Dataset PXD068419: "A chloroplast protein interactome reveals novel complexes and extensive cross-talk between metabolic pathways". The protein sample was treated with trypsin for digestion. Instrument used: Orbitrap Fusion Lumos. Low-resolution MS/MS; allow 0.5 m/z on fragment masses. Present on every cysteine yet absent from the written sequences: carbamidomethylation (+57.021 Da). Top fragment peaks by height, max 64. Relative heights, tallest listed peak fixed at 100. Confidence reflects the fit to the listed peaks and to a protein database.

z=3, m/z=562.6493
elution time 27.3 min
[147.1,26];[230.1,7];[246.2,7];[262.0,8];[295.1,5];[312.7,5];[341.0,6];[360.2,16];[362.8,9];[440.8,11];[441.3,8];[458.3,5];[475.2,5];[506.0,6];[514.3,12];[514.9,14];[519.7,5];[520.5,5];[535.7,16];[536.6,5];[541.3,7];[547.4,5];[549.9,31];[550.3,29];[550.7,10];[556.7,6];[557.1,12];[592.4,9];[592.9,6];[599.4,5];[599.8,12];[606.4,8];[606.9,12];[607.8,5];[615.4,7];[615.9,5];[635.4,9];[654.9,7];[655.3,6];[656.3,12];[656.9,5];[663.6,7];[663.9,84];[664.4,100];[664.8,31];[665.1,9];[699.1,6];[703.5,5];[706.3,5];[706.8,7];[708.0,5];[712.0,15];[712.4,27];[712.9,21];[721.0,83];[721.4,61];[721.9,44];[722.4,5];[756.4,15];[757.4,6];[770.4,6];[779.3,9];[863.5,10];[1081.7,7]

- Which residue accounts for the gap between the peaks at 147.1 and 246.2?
  The gap comes to 99.1. The residue that fits is valine (V), residue mass 99.1.

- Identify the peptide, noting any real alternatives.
  ERRPIVEFAIDNVK, confident, 99%

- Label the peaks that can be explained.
    663.9 b11^2+
  721.0 b12^2+
  549.9 b9^2+
  147.1 y1
  360.2 y3
  712.0 b12-H2O^2+
  514.3 b8^2+ or b13^3+
  440.8 b7^2+
  779.3 y13^2+
  635.4 b5-NH3
  606.4 b10^2+
  246.2 y2
  475.2 y4

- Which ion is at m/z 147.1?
  m/z 147.1: y1, the last residue (K), charge 1+.

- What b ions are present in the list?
  b7, b9, b10, b11 and b12.